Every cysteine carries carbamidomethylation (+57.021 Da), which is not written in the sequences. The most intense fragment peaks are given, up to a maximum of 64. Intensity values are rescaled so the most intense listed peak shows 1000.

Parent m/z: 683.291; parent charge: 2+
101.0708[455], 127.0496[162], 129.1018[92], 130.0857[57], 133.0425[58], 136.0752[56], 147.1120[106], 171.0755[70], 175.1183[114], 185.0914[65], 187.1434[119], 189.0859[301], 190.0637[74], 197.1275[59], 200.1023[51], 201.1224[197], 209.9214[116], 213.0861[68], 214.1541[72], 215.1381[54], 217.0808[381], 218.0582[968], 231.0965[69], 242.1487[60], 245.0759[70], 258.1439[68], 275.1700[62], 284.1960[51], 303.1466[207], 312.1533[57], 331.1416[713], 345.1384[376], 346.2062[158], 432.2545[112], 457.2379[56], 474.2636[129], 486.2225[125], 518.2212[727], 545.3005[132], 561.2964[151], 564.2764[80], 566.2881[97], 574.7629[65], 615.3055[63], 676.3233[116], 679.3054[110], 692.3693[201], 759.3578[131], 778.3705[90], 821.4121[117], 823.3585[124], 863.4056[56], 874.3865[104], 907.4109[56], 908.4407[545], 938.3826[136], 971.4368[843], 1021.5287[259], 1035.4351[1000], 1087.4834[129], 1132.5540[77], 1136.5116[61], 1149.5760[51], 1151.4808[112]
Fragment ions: 175.1183: y1 +R; 432.2545: y4 +SGL; 561.2964: y5 +E; 676.3233: y6 +D; 823.3585: y7 +M[Oxidation]; 938.3826: y8 +D; 1035.4351: y9 +P; 518.2212: y9²⁺; 574.7629: y10²⁺ +L; 218.0582: b2 +CG; 331.1416: b3 +L; 759.3578: y7-CH4SO; 874.3865: y8-CH4SO; 971.4368: y9-CH4SO; 486.2225: y9-CH4SO²⁺; 133.0425: a1; 190.0637: a2; 303.1466: a3; 258.1439: int SGL
Peptide: CGLPDM[Oxidation]DESGLR - almost certain
Modifications: oxidation on M6; Chemical formula: C53H88N16O22S2; Calculated mass: 1364.5701 Da; Backbone bonds with an ion: 8 of 11; Neutral mass: 1364.567 Da; Order taken from the database: C1-G2, S9-L11

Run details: Material from Actinia fragacea was analysed. Experimental condition: extract: SDT buffer protein extract, trypsin digest. The digest was prepared with trypsin. The peptides were measured on Q Exactive HF.